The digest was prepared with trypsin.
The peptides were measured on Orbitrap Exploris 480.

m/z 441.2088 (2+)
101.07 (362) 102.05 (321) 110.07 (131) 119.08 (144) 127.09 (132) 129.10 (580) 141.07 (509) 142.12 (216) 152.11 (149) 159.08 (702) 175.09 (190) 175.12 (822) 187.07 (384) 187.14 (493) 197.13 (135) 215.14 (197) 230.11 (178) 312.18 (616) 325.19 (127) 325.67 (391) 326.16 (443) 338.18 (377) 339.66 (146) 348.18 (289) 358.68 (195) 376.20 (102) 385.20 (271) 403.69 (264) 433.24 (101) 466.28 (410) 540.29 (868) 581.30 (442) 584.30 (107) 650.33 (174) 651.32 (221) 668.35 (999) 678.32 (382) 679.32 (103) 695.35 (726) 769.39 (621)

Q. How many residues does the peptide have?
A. Length: 7 residues.

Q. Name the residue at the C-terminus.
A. R (arginine).

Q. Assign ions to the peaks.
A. immonium E (102.05), a2 (159.08), y1 (175.12), b2 (187.07), y2 (338.18), y5-NH3^2 (339.66), y5^2 (348.18), y6-H2O^2 (403.69), y3 (466.28), y4 (581.30), y5-NH3 (678.32), y5 (695.35)

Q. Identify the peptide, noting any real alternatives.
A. GENDKYR
ID confidence: confident, 99%

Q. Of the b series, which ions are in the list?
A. b2.